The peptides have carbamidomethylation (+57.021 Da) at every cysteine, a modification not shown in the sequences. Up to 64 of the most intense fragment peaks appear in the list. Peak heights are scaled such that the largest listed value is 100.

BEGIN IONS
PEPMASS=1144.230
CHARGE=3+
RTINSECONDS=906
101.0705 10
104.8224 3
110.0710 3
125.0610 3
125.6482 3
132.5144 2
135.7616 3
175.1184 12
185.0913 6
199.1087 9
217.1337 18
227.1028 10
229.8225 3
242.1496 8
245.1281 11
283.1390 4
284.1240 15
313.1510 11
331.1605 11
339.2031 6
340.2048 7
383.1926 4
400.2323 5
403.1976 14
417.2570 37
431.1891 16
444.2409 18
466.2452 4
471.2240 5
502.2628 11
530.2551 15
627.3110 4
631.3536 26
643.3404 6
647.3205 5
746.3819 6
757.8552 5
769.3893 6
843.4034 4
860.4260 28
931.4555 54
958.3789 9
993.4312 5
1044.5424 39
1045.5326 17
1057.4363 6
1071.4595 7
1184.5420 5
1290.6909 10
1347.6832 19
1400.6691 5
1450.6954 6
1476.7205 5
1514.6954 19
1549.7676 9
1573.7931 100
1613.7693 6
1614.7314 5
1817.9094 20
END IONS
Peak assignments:
- 175.1184: y1 +R
- 417.2570: y3 +NK
- 631.3536: y5 +VD
- 746.3819: y6 +D
- 860.4260: y7 +N
- 931.4555: y8 +A
- 1044.5424: y9 +I
- 1290.6909: y11 +FV
- 1347.6832: y12 +G
- 1476.7205: y13 +E
- 1573.7931: y14 +P
- 1817.9094: y16 +PF
- 331.1605: b3 +TTQ
- 444.2409: b4 +L
- 627.3110: b11++
- 1400.6691: b12 +M[+15.9949]
- 1514.6954: b13 +N
- 757.8552: b13++
- 1613.7693: b14 +V
- 400.2323: y3-NH3
- 843.4034: y7-NH3
- 185.0913: b2-H2O
- 313.1510: b3-H2O
- 1450.6954: b13-CH4SO
- 1549.7676: b14-CH4SO
- 199.1087: int(PE-CO)
- 217.1337: int(PF-CO)
- 227.1028: int(PE)
- 242.1496: int(QL)
- 245.1281: int(PF)
- 284.1240: int(PEG)
- 431.1891: int(FPEG)
- 471.2240: int(PFPE)
- 643.3404: int(PEGFVI)
- 101.0705: imm. Q
- 110.0710: imm. H
Sequence: TTQLIEMLHADM[+15.9949]NVPFPEGFVIANDVDNKR
Chance of being right: 75%
Close rivals: TTQLIEM[+15.9949]LHADMNVPFPEGFVIANDVDNKR, 25%

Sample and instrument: The proteins were cleaved with trypsin. Instrument = Orbitrap Fusion Lumos.